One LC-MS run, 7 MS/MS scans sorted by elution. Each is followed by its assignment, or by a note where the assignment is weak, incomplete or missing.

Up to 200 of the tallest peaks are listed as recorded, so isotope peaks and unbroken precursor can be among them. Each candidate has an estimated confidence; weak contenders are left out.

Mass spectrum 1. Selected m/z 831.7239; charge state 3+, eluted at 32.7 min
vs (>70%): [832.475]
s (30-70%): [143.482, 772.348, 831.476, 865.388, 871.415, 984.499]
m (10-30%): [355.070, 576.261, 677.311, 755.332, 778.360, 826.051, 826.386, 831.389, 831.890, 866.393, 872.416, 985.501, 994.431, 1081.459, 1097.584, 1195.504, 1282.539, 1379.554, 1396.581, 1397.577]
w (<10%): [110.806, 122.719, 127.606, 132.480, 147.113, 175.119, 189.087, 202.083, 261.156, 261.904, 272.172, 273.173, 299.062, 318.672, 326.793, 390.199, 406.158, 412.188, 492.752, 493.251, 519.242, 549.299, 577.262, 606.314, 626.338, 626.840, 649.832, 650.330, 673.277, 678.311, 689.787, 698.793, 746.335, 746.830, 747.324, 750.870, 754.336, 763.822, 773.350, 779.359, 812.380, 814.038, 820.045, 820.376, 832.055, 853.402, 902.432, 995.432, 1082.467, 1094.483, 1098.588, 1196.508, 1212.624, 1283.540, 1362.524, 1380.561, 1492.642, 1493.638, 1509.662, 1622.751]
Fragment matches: 147.113 is y1; 261.156 is y2; 390.199 is y3; 519.242 is y4; 576.261 is y5; 677.311 is y6; 778.360 is y7; 865.388 is y8; 994.431 is y9; 1081.459 is y10; 1195.504 is y11; 1282.539 is y12; 1396.581 is y13; 698.793 is y13(2+); 1509.662 is y14; 755.332 is y14(2+); 1622.751 is y15; 673.277 is b6; 772.348 is b7; 871.415 is b8; 984.499 is b9; 492.752 is b9(2+); 1097.584 is b10; 549.299 is b10(2+); 606.314 is b11(2+); 649.832 is b12(2+); 1379.554 is y13-NH3; 689.787 is y13-H2O(2+); 1492.642 is y14-NH3; 746.335 is y14-H2O(2+); 746.830 is y14-NH3(2+); 902.432 is y17-NH3(2+); 754.336 is b7-H2O; 853.402 is b8-H2O; 826.051 is p-NH3(3+); 189.087 is int. ST; 202.083 is int. SN; 493.251 is b9(2+) 13C; 577.262 is y5 13C; 650.330 is b12(2+) 13C; 678.311 is y6 13C; 773.350 is b7 13C; 779.359 is y7 13C; 826.386 is p-NH3(3+) 13C; 866.393 is y8 13C; 872.416 is b8 13C; 985.501 is b9 13C; 995.432 is y9 13C; 1082.467 is y10 13C; 1098.588 is b10 13C; 1196.508 is y11 13C; 1283.540 is y12 13C; 1380.561 is y13-NH3 13C; 1397.577 is y13 13C; 1493.638 is y14-NH3 13C
Potential peptides: {"(+26.02)-SKDSNDVVILNSNSESTTGEENK": 0.65}

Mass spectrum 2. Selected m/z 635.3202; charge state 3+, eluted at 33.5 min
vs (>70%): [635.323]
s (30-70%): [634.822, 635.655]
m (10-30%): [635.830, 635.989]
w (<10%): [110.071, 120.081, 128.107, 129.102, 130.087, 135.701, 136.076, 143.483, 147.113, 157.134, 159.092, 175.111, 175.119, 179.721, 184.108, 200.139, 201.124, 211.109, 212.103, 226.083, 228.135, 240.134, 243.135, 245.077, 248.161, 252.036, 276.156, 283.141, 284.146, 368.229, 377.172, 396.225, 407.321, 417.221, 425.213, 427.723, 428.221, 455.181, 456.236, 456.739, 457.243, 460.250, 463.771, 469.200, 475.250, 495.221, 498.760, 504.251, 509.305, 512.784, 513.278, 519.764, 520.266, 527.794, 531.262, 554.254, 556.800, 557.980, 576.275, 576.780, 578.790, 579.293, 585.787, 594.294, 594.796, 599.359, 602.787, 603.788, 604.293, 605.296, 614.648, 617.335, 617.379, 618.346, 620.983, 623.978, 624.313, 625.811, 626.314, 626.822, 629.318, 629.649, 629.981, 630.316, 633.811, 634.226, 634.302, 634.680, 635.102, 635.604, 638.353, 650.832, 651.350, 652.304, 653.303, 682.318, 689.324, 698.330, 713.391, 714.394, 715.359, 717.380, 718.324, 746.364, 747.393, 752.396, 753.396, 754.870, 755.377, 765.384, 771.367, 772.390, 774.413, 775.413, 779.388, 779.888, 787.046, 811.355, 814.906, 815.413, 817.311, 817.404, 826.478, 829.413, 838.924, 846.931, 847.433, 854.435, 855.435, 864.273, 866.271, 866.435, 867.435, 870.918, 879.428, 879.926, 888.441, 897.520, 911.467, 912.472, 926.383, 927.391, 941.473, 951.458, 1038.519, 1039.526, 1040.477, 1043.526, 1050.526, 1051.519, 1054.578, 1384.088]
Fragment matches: 147.113 is y1; 276.156 is y2; 475.250 is y4; 604.293 is y5; 717.380 is y6; 854.435 is y7; 427.723 is y7(2+); 941.473 is y8; 1038.519 is y9; 519.764 is y9(2+); 576.780 is y10(2+); 698.330 is y12(2+); 754.870 is y13(2+); 846.931 is y15(2+); 888.441 is y16(2+); 212.103 is b2; 283.141 is b3; 396.225 is b4; 509.305 is b5; 638.353 is b6; 752.396 is b7; 866.435 is b8; 1050.526 is b10; 594.294 is b11(2+); 650.832 is b12(2+); 715.359 is b13(2+); 779.388 is b14(2+); 814.906 is b15(2+); 879.428 is b16(2+); 129.102 is y1-H2O; 130.087 is y1-NH3; 457.243 is y4-H2O; 689.324 is y12-H2O(2+); 746.364 is y13-NH3(2+); 585.787 is b11-NH3(2+); 870.918 is b16-NH3(2+); 184.108 is a2; 368.229 is a4; 629.318 is p-H2O(3+); 629.649 is p-NH3(3+); 635.323 is p(3+); 243.135 is int. IE; 110.071 is Imm-H; 284.146 is b3 13C; 428.221 is y7(2+) 13C; 520.266 is y9(2+) 13C; 594.796 is b11(2+) 13C; 605.296 is y5 13C; 629.981 is p-NH3(3+) 13C; 630.316 is p-NH3(3+) 13C2; 635.655 is p(3+) 13C; 635.989 is p(3+) 13C2; 753.396 is b7 13C; 755.377 is y13(2+) 13C; 779.888 is b14(2+) 13C; 815.413 is b15(2+) 13C; 847.433 is y15(2+) 13C; 855.435 is y7 13C; 867.435 is b8 13C; 879.926 is b16(2+) 13C; 1039.526 is y9 13C
Potential peptides: {"QT(-18.01)AIIENNPSHLEQAEK": 0.85}
Formula: C81H130N24O29 | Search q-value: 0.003 | Order taken from the database: none

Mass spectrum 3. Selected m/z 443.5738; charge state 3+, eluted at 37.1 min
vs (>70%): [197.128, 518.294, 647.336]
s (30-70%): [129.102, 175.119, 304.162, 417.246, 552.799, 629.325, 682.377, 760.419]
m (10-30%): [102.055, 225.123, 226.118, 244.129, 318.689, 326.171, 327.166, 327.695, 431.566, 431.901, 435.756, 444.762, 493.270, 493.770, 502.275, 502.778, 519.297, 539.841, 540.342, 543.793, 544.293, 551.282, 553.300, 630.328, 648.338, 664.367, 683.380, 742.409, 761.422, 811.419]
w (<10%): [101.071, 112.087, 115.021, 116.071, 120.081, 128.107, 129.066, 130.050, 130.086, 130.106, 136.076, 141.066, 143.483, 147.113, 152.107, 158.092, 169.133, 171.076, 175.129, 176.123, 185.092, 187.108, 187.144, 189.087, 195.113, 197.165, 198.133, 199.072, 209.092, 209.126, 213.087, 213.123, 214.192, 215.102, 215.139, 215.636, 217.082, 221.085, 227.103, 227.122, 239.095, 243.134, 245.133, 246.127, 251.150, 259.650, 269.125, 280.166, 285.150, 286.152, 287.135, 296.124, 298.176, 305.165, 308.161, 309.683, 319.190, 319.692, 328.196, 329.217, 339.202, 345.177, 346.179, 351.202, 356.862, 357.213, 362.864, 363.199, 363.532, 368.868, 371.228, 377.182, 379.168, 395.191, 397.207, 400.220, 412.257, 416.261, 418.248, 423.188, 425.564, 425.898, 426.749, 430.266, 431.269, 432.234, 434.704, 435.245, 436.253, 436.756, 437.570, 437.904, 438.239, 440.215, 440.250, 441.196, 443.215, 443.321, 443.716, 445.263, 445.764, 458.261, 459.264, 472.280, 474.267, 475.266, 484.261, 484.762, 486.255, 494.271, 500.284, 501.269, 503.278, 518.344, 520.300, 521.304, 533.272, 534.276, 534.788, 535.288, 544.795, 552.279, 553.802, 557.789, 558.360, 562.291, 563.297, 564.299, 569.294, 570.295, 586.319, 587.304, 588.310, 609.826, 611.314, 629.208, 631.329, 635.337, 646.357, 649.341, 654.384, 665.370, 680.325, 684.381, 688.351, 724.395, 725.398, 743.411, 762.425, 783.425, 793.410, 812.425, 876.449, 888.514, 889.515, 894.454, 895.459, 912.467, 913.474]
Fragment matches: 175.119 is y1; 304.162 is y2; 417.246 is y3; 209.126 is y3(2+); 518.294 is y4; 259.650 is y4(2+); 647.336 is y5; 760.419 is y6; 888.514 is y7; 502.275 is y8(2+); 543.793 is y9(2+); 362.864 is y9(3+); 243.134 is b2; 326.171 is b3; 441.196 is b4; 569.294 is b5; 285.150 is b5(2+); 682.377 is b6; 811.419 is b7; 912.467 is b8; 158.092 is y1-NH3; 286.152 is y2-H2O; 287.135 is y2-NH3; 400.220 is y3-NH3; 500.284 is y4-H2O; 501.269 is y4-NH3; 629.325 is y5-H2O; 742.409 is y6-H2O; 435.756 is y7-H2O(2+); 493.270 is y8-H2O(2+); 534.788 is y9-H2O(2+); 225.123 is b2-H2O; 308.161 is b3-H2O; 423.188 is b4-H2O; 551.282 is b5-H2O; 664.367 is b6-H2O; 793.410 is b7-H2O; 397.207 is b7-H2O(2+); 894.454 is b8-H2O; 102.055 is a1; 215.139 is a2; 298.176 is a3; 654.384 is a6; 783.425 is a7; 437.570 is p-H2O(3+); 169.133 is int. LT(-18.01)-CO; 171.076 is int. T(-18.01)D-CO; 197.128 is int. LT(-18.01); 199.072 is int. T(-18.01)D; 244.129 is int. DK; 327.166 is int. T(-18.01)DK; 357.213 is int. DKI; 371.228 is int. KIE; 440.250 is int. LT(-18.01)DK; 472.280 is int. KIET; 486.255 is int. DKIE; 112.087 is Imm-R-NH3; 176.123 is y1 13C; 198.133 is int. LT(-18.01) 13C; 245.133 is int. DK 13C; 305.165 is y2 13C; 363.199 is y9(3+) 13C; 363.532 is y9(3+) 13C2; 418.248 is y3 13C; 437.904 is p-H2O(3+) 13C; 438.239 is p-H2O(3+) 13C2; 493.770 is y8-H2O(2+) 13C; 494.271 is y8-H2O(2+) 13C2; 502.778 is y8(2+) 13C; 503.278 is y8(2+) 13C2; 519.297 is y4 13C; 520.300 is y4 13C2; 521.304 is y4 13C3; 535.288 is y9-H2O(2+) 13C; 544.293 is y9(2+) 13C; 544.795 is y9(2+) 13C2; 570.295 is b5 13C; 630.328 is y5-H2O 13C; 631.329 is y5-H2O 13C2; 648.338 is y5 13C; 649.341 is y5 13C2; 665.370 is b6-H2O 13C; 683.380 is b6 13C; 684.381 is b6 13C2; 743.411 is y6-H2O 13C; 761.422 is y6 13C; 762.425 is y6 13C2; 812.425 is b7 13C; 889.515 is y7 13C; 895.459 is b8-H2O 13C; 913.474 is b8 13C
Potential peptides: {"ELT(-18.01)DKIETLER": 0.70, "ELTD(-18.01)KIETLER": 0.15}

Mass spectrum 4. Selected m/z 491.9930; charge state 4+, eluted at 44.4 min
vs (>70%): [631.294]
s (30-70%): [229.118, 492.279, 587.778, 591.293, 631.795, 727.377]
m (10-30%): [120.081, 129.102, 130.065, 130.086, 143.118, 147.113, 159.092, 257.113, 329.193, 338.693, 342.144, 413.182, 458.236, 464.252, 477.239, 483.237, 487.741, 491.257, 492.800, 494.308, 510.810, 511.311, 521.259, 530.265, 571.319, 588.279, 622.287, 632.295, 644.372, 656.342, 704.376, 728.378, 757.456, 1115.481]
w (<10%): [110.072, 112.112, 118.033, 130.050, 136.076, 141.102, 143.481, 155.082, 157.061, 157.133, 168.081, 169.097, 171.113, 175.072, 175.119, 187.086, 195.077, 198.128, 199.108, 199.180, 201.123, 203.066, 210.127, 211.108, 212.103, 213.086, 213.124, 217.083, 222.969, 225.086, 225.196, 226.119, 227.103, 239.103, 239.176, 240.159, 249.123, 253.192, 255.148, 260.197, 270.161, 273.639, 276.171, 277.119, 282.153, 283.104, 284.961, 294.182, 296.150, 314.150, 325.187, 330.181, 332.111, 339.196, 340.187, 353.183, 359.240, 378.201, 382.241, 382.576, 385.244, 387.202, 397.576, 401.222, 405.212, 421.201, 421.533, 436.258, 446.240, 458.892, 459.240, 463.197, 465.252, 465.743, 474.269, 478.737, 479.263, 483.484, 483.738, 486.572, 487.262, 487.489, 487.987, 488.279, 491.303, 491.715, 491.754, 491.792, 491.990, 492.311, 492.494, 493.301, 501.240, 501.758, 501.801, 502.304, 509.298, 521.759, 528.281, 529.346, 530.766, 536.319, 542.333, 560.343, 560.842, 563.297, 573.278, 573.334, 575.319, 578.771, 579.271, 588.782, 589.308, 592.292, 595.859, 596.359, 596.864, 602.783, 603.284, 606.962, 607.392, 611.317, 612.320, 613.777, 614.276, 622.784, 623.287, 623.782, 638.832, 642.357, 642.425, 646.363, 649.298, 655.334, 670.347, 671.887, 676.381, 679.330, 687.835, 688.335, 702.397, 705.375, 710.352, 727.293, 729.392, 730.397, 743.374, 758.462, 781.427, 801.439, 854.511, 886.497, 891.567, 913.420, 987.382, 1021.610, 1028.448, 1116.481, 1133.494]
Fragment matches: 147.113 is y1; 536.319 is y4; 801.439 is y6; 401.222 is y6(2+); 465.743 is y7(2+); 530.265 is y8(2+); 587.778 is y9(2+); 631.294 is y10(2+); 421.201 is y10(3+); 687.835 is y11(2+); 458.892 is y11(3+); 276.171 is b2; 405.212 is b3; 591.293 is b4; 296.150 is b4(2+); 704.376 is b5; 129.102 is y1-H2O; 130.086 is y1-NH3; 521.259 is y8-H2O(2+); 578.771 is y9-H2O(2+); 622.287 is y10-H2O(2+); 387.202 is b3-H2O; 573.278 is b4-H2O; 563.297 is a4; 676.381 is a5; 487.489 is p-H2O(4+); 487.741 is p-NH3(4+); 491.990 is p(4+); 332.111 is int. SDE; 463.197 is int. FEW; 110.072 is Imm-H; 120.081 is Imm-F; 159.092 is Imm-W; 421.533 is y10(3+) 13C; 521.759 is y8-H2O(2+) 13C; 530.766 is y8(2+) 13C; 579.271 is y9-H2O(2+) 13C; 588.279 is y9(2+) 13C; 588.782 is y9(2+) 13C2; 592.292 is b4 13C; 622.784 is y10-H2O(2+) 13C; 623.287 is y10-H2O(2+) 13C2; 631.795 is y10(2+) 13C; 632.295 is y10(2+) 13C2; 688.335 is y11(2+) 13C; 705.375 is b5 13C
Potential peptides: {"KFEWLSDEEAH(+57.02)FNKK": 0.30, "KFEWLSDEEAHFNK(+57.02)K": 0.30, "KFEWLSDEE(+57.02)AHFNKK": 0.10}

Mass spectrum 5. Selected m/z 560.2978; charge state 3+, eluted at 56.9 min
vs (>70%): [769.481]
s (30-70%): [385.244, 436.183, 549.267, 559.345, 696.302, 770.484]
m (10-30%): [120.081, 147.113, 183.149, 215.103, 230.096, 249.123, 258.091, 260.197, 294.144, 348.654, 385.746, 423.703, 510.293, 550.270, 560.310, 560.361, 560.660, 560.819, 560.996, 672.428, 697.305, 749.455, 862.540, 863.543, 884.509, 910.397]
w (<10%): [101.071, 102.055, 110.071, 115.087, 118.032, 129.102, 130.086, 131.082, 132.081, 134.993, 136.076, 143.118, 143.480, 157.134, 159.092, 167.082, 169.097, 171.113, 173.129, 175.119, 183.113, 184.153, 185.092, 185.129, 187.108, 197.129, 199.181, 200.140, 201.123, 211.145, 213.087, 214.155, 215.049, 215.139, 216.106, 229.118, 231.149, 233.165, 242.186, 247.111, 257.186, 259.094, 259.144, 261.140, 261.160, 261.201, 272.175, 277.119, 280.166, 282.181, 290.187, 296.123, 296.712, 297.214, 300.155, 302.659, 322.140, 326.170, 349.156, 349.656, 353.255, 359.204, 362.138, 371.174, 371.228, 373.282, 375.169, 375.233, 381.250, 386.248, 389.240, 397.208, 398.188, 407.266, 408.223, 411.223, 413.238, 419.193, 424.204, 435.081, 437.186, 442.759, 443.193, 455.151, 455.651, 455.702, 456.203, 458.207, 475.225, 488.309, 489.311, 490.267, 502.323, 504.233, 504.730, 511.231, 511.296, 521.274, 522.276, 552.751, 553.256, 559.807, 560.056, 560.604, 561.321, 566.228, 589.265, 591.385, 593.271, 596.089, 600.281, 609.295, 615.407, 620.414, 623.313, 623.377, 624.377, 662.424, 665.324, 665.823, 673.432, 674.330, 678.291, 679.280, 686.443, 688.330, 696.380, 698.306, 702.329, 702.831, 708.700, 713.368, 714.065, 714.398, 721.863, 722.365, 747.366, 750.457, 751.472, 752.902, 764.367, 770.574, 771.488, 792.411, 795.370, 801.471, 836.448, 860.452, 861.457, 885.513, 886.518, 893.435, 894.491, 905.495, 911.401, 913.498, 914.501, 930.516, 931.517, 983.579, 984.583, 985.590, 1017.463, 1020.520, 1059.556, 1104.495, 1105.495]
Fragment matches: 147.113 is y1; 260.197 is y2; 389.240 is y3; 488.309 is y4; 672.428 is y6; 769.481 is y7; 385.244 is y7(2+); 884.509 is y8; 442.759 is y8(2+); 983.579 is y9; 322.140 is b2; 436.183 is b3; 549.267 is b4; 696.302 is b5; 795.370 is b6; 910.397 is b7; 129.102 is y1-H2O; 130.086 is y1-NH3; 242.186 is y2-H2O; 371.228 is y3-H2O; 751.472 is y7-H2O; 678.291 is b5-H2O; 679.280 is b5-NH3; 131.082 is a1; 294.144 is a2; 521.274 is a4; 143.118 is int. AV-CO; 157.134 is int. IA-CO; 171.113 is int. AV; 183.149 is int. PI-CO; 185.092 is int. DP-CO; 185.129 is int. IA; 187.108 is int. VD-CO; 201.123 is int. VE-CO; 211.145 is int. PI; 213.087 is int. DP; 215.103 is int. VD; 229.118 is int. VE; 247.111 is int. M(+15.99)V; 282.181 is int. PIA; 300.155 is int. AVE; 326.170 is int. DPI; 362.138 is int. M(+15.99)VD; 375.169 is int. NIM(+15.99); 381.250 is int. PIAV; 397.208 is int. DPIA; 413.238 is int. IAVE; 475.225 is int. IM(+15.99)VD; 510.293 is int. PIAVE; 623.377 is int. PIAVEI; 102.055 is Imm-E; 136.076 is Imm-Y; 184.153 is int. PI-CO 13C; 216.106 is int. VD 13C; 261.201 is y2 13C; 385.746 is y7(2+) 13C; 386.248 is y7(2+) 13C2; 437.186 is b3 13C; 489.311 is y4 13C; 511.296 is int. PIAVE 13C; 522.276 is a4 13C; 550.270 is b4 13C; 624.377 is int. PIAVEI 13C; 673.432 is y6 13C; 697.305 is b5 13C; 698.306 is b5 13C2; 770.484 is y7 13C; 771.488 is y7 13C2; 885.513 is y8 13C; 886.518 is y8 13C2; 911.401 is b7 13C; 984.583 is y9 13C; 985.590 is y9 13C2
Potential peptides: {"(+57.02)-TYNIM(+15.99)VDPIAVEIK": 0.75}

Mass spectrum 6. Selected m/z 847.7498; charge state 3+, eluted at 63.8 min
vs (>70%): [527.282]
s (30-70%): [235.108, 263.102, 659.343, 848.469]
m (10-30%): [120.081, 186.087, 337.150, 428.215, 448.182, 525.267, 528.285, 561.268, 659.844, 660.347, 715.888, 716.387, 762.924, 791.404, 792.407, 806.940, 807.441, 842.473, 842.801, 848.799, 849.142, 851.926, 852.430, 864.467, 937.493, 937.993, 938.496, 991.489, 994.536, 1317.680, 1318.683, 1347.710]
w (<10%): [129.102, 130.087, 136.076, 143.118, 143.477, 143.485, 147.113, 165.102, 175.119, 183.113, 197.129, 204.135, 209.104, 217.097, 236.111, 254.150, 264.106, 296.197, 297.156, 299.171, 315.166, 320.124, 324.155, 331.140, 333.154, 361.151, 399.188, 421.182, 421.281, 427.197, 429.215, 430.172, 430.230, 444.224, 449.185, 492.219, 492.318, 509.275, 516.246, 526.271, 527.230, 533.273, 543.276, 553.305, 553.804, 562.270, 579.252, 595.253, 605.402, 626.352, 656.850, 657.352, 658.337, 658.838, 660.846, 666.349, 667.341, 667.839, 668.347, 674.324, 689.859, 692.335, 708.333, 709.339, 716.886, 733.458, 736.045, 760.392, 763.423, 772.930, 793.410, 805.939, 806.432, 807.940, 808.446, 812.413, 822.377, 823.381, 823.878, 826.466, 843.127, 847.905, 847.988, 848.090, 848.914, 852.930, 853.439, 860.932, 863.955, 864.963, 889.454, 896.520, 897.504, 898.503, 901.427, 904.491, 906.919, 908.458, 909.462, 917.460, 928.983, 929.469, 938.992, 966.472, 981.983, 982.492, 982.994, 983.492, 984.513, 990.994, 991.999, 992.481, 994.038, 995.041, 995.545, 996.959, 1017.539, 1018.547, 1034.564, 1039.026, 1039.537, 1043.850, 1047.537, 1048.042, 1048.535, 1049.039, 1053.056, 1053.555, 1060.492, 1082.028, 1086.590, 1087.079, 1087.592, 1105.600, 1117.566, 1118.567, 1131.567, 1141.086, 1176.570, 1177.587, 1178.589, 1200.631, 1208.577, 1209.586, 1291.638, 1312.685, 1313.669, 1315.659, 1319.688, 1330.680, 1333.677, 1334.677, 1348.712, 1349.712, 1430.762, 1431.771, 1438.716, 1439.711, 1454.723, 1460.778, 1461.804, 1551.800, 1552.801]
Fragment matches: no assignments
Potential peptides: no peptide assigned

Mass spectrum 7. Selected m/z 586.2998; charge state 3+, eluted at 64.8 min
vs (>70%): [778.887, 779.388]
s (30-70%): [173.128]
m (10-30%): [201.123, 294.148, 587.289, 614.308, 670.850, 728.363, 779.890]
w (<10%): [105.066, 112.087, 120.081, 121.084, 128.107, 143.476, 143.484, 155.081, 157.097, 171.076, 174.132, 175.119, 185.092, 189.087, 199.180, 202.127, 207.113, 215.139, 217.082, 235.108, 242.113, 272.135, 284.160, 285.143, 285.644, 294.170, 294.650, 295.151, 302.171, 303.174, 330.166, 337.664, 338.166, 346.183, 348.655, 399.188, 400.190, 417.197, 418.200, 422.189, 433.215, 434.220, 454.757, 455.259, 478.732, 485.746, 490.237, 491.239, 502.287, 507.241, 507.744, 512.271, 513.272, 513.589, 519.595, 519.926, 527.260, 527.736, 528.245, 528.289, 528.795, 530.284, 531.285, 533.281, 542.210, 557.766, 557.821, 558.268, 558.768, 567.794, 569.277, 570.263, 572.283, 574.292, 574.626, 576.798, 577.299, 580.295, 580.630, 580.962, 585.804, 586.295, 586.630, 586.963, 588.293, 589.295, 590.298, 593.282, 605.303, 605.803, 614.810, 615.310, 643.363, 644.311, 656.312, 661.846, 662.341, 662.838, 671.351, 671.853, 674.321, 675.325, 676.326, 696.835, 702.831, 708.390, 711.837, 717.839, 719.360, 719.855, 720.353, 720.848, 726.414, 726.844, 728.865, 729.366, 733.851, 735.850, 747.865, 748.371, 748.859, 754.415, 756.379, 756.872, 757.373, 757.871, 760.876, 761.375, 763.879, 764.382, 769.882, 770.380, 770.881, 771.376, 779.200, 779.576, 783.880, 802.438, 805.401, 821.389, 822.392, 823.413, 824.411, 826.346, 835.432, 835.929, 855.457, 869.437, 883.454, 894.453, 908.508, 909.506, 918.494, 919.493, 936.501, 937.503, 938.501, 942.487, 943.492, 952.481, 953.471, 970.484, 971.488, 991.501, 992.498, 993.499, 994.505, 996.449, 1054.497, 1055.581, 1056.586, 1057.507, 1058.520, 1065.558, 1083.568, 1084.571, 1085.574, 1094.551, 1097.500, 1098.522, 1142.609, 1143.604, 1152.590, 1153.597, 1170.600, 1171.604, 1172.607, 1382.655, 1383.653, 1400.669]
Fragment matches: no assignments
Potential peptides: unidentified

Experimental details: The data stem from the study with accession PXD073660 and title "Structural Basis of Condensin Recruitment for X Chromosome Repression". Species of origin: Caenorhabditis elegans. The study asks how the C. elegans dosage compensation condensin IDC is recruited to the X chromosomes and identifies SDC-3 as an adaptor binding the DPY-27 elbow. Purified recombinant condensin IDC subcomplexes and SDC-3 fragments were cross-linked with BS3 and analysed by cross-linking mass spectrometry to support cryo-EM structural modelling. The sample: treatment: BS3 cross-linking; dose: 0.5 mM BS3; extract: in-gel trypsin digest of cross-linked bands. Peptides were generated by digestion with trypsin. The instrument in this experiment was Orbitrap Ascend.